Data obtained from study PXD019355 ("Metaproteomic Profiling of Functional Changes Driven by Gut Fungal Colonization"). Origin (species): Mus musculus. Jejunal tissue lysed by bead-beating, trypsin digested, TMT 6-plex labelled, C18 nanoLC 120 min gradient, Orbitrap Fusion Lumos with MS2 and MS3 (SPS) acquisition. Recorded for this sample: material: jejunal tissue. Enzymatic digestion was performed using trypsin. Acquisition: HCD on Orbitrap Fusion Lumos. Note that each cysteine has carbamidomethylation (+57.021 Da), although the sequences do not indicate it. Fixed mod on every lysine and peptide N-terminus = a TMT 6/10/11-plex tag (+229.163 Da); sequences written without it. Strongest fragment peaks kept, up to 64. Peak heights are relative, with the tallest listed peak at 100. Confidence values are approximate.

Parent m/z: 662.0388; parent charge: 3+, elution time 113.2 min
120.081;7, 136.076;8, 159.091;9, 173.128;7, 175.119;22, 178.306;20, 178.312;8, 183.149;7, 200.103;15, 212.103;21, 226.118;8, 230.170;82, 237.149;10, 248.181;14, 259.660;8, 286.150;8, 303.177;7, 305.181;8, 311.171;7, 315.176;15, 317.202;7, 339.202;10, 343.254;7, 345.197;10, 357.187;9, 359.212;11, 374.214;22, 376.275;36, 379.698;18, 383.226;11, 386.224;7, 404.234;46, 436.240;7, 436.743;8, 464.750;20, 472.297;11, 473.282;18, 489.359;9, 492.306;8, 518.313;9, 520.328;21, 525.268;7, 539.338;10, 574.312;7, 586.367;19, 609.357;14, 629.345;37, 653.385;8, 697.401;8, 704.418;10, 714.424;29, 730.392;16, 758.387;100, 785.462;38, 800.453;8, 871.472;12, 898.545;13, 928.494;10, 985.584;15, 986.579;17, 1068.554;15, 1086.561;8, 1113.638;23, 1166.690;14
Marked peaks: 175.119 [y1]; 303.177 [y2]; 374.214 [y3]; 473.282 [y4]; 586.367 [y5]; 714.424 [y6]; 785.462 [y7]; 898.545 [y8]; 985.584 [y9]; 1113.638 [y11]; 317.202 [b1]; 404.234 [b2]; 629.345 [b4]; 758.387 [b5]; 871.472 [b6]; 928.494 [b7]; 1086.561 [b9]; 286.150 [y2-NH3]; 357.187 [y3-NH3]; 697.401 [y6-NH3]; 386.224 [b2-H2O]; 1068.554 [b9-H2O]; 730.392 [a5]; 200.103 [int. AQ]; 226.118 [int. PQ]; 525.268 [int. PQELG]; 230.170 [intact tag]; 986.579 [y9 M+1]
Best candidate: SSPQELGASLAQLVAQR - 99%
PTMs: only the fixed ones | Molecular formula: C82[13C]4H147N24[15N]O28 | Calculated monoisotopic mass: 1983.0952 Da | Error: -0.3 ppm | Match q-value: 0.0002 | Cleavage: one end was not made by the enzyme | Residues whose order the peaks leave open: P3-Q4